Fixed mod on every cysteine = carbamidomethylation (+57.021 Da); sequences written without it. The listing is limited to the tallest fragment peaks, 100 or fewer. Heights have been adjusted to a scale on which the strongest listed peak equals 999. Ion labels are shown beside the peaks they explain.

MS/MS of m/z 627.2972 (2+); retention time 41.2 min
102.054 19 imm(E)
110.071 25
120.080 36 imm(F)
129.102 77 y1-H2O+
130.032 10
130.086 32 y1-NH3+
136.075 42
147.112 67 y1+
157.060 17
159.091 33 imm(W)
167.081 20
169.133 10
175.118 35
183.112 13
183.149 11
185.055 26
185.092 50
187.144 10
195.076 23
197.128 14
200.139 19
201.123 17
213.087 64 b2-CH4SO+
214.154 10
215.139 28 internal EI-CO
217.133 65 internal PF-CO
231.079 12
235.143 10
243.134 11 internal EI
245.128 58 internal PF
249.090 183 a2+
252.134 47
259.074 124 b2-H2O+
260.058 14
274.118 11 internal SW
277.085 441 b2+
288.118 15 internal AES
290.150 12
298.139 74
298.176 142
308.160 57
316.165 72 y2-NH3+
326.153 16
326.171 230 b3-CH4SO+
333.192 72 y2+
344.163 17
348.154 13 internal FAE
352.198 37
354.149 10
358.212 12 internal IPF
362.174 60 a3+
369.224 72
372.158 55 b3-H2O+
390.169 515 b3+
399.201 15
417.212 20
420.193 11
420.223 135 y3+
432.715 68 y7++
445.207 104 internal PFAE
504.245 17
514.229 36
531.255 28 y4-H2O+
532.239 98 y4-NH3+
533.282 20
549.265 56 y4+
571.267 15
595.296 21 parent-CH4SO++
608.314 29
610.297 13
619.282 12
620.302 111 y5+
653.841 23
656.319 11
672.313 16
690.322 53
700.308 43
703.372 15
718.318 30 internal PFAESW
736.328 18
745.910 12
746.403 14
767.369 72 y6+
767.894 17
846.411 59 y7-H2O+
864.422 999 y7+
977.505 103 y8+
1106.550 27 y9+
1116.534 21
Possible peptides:
#1 M(ox)EIPFAESWK (very strong, 99%)
Modified residues: oxidation on M1; Chemical formula: C58H84N12O17S; Precursor mass error: +0.0 ppm; Intensity explained: 76%; Bond coverage: 9 of 9; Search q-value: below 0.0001; Precursor neutral mass: 1252.580 Da

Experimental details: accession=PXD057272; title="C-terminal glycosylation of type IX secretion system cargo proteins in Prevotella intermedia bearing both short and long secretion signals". The sample comes from Prevotella intermedia ATCC 25611 = DSM 20706. Sample conditions: strain: ATCC 25611; medium: brain-heart infusion and tryptic soy broth with hemin, vitamin K and cysteine; time: 24 h growth. Proteins were cut into peptides with trypsin. Recorded on Orbitrap Fusion Lumos.